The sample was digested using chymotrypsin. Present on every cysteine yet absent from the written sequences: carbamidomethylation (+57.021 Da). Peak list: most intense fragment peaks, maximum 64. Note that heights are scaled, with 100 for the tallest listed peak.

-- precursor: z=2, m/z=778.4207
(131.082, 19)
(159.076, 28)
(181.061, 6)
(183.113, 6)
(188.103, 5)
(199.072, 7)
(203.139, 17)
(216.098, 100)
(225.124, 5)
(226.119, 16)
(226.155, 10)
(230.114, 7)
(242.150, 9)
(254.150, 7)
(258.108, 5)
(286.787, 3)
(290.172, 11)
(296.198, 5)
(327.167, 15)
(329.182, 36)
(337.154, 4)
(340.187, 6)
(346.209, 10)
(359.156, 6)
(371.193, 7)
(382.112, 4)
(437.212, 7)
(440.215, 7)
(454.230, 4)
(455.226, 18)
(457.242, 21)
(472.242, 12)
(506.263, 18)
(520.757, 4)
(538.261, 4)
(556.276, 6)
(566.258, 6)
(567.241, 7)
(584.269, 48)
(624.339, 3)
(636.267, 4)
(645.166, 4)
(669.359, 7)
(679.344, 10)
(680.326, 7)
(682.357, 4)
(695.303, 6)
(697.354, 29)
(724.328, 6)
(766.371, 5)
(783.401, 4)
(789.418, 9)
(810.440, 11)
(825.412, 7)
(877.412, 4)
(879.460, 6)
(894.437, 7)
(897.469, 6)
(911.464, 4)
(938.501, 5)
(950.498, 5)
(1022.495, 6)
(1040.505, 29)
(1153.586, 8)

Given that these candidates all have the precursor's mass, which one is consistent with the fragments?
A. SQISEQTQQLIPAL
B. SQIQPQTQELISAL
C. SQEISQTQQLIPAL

The answer is B, SQIQPQTQELISAL. How many b and y ions match? 3 for A, 10 for B and 2 for C.

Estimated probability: 90%
Alternatives: SQIQPQTQELLSAL (prob. 5%)
Assignments (first sequence): a2 = 188.103, b2-NH3 = 199.072, y2 = 203.139, b2 = 216.098, y3 = 290.172, int(PQT) = 327.167, b3 = 329.182, int(TQE) = 359.156, int(QEL) = 371.193, b4-NH3 = 440.215, int(QPQT) = 455.226, b4 = 457.242, int(TQEL) = 472.242, int(PQTQE) = 584.269, b6 = 682.357, int(PQTQEL) = 697.354, b7-NH3 = 766.371, b7 = 783.401, b8-NH3 = 894.437, b8 = 911.464, b9-H2O = 1022.495, b9 = 1040.505, b10 = 1153.586